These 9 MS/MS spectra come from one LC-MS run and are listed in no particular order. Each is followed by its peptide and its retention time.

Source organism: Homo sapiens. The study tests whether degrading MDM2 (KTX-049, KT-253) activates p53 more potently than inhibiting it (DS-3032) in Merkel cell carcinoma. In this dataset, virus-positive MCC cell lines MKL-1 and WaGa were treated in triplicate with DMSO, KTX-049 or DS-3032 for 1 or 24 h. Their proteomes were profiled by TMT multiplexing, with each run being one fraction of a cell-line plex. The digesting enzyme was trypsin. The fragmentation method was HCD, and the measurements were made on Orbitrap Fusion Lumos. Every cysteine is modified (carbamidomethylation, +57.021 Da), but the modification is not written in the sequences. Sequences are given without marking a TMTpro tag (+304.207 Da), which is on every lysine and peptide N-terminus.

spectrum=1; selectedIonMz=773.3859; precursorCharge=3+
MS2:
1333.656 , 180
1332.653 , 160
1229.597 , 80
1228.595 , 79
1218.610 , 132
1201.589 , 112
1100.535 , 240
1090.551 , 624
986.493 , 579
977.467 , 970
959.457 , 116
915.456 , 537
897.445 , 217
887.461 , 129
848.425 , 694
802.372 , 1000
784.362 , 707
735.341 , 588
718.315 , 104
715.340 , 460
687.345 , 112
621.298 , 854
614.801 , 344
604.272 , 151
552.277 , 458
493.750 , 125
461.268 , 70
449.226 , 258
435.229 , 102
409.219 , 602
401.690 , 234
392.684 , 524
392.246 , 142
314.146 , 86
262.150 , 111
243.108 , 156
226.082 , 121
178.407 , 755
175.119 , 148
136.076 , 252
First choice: SCYSLANQLELNPDFSR
Estimated probability: 99%
Runners-up: none found
Peak identities: 802.372 [b4]; 977.467 [y8]; 621.298 [y5]; 784.362 [b4-H2O]; 848.425 [y7]; 1090.551 [y9]; 409.219 [y3]; 735.341 [y6]; 986.493 [b6]; 915.456 [b5]; 715.340 [b3]; 552.277 [b2]; 136.076 [Y immonium]; 1100.535 [b7]; 897.445 [b5-H2O]; 1333.656 [y11 isotope]; 1332.653 [y11]; 243.108 [internal-NQ]; 604.272 [y5-NH3]; 175.119 [y1]; 392.246 [b1]; 1218.610 [y10]; 887.461 [a5]; 959.457 [y8-H2O]; 1201.589 [y10-NH3]; 687.345 [a3]; 262.150 [y2]; 718.315 [y6-NH3]; 314.146 [internal-ANQ]; 1229.597 [b8 isotope]; 1228.595 [b8]
RT (min): 53.2

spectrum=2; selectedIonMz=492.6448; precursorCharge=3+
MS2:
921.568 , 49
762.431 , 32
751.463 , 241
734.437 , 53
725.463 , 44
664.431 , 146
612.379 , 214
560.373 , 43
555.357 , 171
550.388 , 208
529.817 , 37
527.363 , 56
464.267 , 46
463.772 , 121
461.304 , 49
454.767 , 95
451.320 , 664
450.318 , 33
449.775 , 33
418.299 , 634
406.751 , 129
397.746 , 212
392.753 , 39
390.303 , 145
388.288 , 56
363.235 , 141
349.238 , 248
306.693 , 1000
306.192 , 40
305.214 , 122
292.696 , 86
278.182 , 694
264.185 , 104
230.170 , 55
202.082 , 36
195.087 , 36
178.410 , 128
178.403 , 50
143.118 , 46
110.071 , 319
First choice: IHGLSNVK
Estimated probability: 99%
Runners-up: none found
Peak identities: 306.693 [b3(2+)]; 278.182 [b2(2+)]; 451.320 [y1]; 418.299 [b1]; 110.071 [H immonium]; 751.463 [y4]; 612.379 [b3]; 397.746 [b5-H2O(2+)]; 550.388 [y2]; 555.357 [b2]; 664.431 [y3]; 390.303 [a1]; 363.235 [b4(2+)]; 406.751 [b5(2+)]; 305.214 [tag ion]; 463.772 [b6(2+)]; 454.767 [b6-H2O(2+)]; 527.363 [a2]; 734.437 [y4-NH3]; 921.568 [y6]; 725.463 [b4]; 529.817 [y7(2+)]; 202.082 [internal-SN]; 195.087 [internal-HG]
RT (min): 16.5

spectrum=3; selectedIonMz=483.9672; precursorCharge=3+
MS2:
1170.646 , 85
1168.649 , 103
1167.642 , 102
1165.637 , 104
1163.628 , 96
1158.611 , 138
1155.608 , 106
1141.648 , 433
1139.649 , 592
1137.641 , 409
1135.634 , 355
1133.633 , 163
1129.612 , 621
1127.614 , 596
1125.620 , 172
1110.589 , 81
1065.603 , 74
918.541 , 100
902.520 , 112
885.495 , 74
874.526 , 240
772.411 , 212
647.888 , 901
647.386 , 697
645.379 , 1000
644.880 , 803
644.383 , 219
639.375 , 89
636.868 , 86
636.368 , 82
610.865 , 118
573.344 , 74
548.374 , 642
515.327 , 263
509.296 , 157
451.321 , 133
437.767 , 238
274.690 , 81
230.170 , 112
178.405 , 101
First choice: ARPCIPK
Estimated probability: 90%
Runners-up: none found
Peak identities: 548.374 [y2]; 515.327 [b2-NH3]; 874.526 [a5]; 772.411 [b4-NH3]; 451.321 [y1]; 902.520 [b5]; 918.541 [y5]; 274.690 [y2(2+)]; 885.495 [b5-NH3]
RT (min): 11.2

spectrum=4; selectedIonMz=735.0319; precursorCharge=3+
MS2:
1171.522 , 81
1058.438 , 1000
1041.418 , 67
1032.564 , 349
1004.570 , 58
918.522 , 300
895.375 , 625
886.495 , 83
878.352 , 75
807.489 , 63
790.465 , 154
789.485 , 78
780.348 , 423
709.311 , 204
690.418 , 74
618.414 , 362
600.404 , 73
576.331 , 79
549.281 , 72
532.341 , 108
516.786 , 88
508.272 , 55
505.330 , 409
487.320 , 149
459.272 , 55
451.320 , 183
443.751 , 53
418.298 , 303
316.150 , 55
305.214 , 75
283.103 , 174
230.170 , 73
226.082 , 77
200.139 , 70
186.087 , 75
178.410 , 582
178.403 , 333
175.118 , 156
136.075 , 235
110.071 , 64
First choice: LSLDGQNIYN[+0.9840]ACCTLR
Estimated probability: 99%
Runners-up: none found
Peak identities: 1058.438 [y8]; 895.375 [y7]; 780.348 [y6]; 505.330 [b2]; 618.414 [b3]; 1032.564 [b7]; 418.298 [b1]; 918.522 [b6]; 136.075 [Y immonium]; 709.311 [y5]; 175.118 [y1]; 790.465 [b5]; 487.320 [b2-H2O]; 1171.522 [y9]; 878.352 [y7-NH3]; 305.214 [tag ion]; 186.087 [internal-GQ]; 600.404 [b3-H2O]; 549.281 [y4]; 1041.418 [y8-NH3]; 1004.570 [a7]; 316.150 [internal-SLD]
RT (min): 45.0

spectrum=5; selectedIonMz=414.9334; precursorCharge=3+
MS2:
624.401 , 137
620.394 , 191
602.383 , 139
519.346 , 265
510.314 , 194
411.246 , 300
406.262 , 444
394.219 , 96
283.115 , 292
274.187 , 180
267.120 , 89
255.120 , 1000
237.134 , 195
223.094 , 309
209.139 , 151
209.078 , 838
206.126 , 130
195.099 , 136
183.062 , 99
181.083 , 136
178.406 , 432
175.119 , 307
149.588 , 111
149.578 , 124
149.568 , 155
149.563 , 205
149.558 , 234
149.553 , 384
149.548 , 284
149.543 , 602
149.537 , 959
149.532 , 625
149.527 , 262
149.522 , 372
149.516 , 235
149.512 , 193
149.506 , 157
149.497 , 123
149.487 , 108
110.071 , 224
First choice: TLTLVHVR
Estimated probability: 99%
Runners-up: none found
Peak identities: 406.262 [b1]; 175.119 [y1]; 411.246 [y3]; 519.346 [b2]; 110.071 [H immonium]; 510.314 [y4]; 620.394 [b3]; 274.187 [y2]; 602.383 [b3-H2O]; 206.126 [y3(2+)]; 394.219 [y3-NH3]
RT (min): 22.4

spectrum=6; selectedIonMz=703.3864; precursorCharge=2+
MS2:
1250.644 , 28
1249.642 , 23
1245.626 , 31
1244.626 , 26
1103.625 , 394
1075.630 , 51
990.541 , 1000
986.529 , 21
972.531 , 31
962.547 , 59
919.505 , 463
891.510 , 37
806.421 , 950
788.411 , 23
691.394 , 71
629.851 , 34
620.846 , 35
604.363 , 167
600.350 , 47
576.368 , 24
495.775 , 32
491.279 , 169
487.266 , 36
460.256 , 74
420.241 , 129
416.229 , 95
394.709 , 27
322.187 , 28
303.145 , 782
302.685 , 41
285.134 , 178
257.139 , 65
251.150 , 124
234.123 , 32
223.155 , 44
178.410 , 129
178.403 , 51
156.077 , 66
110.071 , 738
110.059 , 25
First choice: DALSDLALHF
Estimated probability: 99%
Runners-up: none found
Peak identities: 990.541 [b7]; 806.421 [b5]; 303.145 [y2]; 110.071 [H immonium]; 919.505 [b6]; 1103.625 [b8]; 285.134 [y2-H2O]; 491.279 [b2]; 604.363 [b3]; 420.241 [b1]; 251.150 [internal-LH]; 416.229 [y3]; 691.394 [b4]; 962.547 [a7]; 1075.630 [a8]; 600.350 [y5]; 223.155 [internal-LH-CO]; 891.510 [a6]; 487.266 [y4]; 620.846 [b9(2+)]; 972.531 [b7-H2O]; 322.187 [internal-ALH]; 576.368 [a3]; 788.411 [b5-H2O]; 986.529 [y9]
RT (min): 73.5

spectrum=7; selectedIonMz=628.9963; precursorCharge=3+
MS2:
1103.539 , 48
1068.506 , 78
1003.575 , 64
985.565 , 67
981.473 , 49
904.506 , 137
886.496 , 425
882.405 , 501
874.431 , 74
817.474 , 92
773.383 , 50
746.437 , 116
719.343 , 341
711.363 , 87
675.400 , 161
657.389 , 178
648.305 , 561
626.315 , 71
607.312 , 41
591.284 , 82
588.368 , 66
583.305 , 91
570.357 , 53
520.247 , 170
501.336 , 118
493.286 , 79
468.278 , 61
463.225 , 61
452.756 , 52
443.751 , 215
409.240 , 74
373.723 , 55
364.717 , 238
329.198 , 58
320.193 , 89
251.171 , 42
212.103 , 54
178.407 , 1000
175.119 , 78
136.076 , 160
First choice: PVSSAASVYAGAGGSGSR
Estimated probability: 99%
Runners-up: none found
Peak identities: 648.305 [y8]; 882.405 [y10]; 886.496 [b7-H2O]; 719.343 [y9]; 657.389 [b4-H2O]; 520.247 [y6]; 675.400 [b4]; 136.076 [Y immonium]; 904.506 [b7]; 501.336 [b2]; 746.437 [b5]; 817.474 [b6]; 591.284 [y7]; 1068.506 [y12]; 175.119 [y1]; 985.565 [b8-H2O]; 588.368 [b3]; 1003.575 [b8]; 463.225 [y5]; 570.357 [b3-H2O]; 981.473 [y11]
RT (min): 15.1

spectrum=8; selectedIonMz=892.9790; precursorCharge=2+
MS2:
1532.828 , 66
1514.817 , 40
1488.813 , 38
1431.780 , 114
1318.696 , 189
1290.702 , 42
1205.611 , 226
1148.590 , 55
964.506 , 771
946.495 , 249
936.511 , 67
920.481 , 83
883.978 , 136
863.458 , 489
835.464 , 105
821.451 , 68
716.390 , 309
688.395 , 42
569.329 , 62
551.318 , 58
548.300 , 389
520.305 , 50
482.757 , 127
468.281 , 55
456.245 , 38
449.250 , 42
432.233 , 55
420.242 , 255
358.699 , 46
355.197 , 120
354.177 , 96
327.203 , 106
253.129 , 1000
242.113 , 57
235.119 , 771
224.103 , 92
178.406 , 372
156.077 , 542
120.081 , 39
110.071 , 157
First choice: DQPAFTPSGILTPH
Estimated probability: 99%
Runners-up: none found
Peak identities: 253.129 [y2]; 964.506 [b6]; 235.119 [y2-H2O]; 156.077 [y1]; 863.458 [b5]; 548.300 [b2]; 716.390 [b4]; 420.242 [b1]; 946.495 [b6-H2O]; 1205.611 [b9]; 1318.696 [b10]; 110.071 [H immonium]; 883.978 [precursor-H2O(2+)]; 355.197 [internal-PSGI]; 1431.780 [b11]; 835.464 [a5]; 354.177 [y3]; 224.103 [internal-PSG-H2O]; 821.451 [y8]; 936.511 [a6]; 1532.828 [b12]; 569.329 [internal-PSGILT]; 242.113 [internal-PSG]; 468.281 [internal-PSGIL]; 1148.590 [b8]; 520.305 [a2]; 688.395 [a4]; 1290.702 [a10]; 449.250 [y4-H2O]; 1514.817 [b12-H2O]; 120.081 [F immonium]
RT (min): 45.3

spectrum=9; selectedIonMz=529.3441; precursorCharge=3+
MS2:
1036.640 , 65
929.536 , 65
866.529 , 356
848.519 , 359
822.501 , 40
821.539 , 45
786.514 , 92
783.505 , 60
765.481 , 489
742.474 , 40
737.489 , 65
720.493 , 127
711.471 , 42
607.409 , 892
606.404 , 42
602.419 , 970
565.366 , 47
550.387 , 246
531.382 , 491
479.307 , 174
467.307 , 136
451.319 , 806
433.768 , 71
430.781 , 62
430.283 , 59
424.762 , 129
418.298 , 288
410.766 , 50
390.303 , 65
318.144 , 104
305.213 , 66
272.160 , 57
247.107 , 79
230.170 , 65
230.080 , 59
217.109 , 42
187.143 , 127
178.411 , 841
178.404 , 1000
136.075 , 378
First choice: LLAYTLGVK
Estimated probability: 99%
Runners-up: none found
Peak identities: 602.419 [b3]; 607.409 [y3]; 451.319 [y1]; 531.382 [b2]; 765.481 [b4]; 136.075 [Y immonium]; 848.519 [b5-H2O]; 866.529 [b5]; 418.298 [b1]; 550.387 [y2]; 720.493 [y4]; 305.213 [tag ion]; 390.303 [a1]; 1036.640 [b7]; 737.489 [a4]; 272.160 [internal-TLG]; 821.539 [y5]
RT (min): 70.9